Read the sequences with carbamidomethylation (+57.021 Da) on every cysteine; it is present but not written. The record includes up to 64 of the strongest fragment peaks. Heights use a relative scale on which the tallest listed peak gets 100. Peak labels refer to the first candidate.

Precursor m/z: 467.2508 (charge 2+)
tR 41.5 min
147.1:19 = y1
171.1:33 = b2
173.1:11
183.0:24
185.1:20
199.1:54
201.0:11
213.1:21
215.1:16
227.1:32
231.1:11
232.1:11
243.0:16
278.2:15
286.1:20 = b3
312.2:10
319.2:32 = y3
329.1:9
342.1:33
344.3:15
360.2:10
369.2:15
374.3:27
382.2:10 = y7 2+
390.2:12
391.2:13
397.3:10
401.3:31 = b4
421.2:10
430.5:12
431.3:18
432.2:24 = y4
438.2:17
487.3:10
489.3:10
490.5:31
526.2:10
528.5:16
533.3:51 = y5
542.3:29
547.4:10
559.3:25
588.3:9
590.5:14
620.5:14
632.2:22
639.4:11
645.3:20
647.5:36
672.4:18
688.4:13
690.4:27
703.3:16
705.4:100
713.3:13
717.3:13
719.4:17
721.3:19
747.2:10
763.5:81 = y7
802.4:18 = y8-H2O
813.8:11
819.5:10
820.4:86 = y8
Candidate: LGDDTITAK, near certain, 99%
Chemical formula: C39H68N10O16
Calculated monoisotopic mass: 932.4815 Da
Mass error: +6.0 ppm
Explained intensity: 29%
Bond coverage: 7 of 8
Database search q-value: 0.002

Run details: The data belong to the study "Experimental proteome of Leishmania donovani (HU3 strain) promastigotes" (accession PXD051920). Species of origin: Leishmania donovani. The sample: strain: HU3; material: promastigote cells; time: mid-logarithmic growth phase; medium: RPMI with 10% fetal bovine serum and hemin. The digest was prepared with trypsin. Instrument | LTQ Orbitrap Velos. Fragment m/z values are accurate only to about 0.5.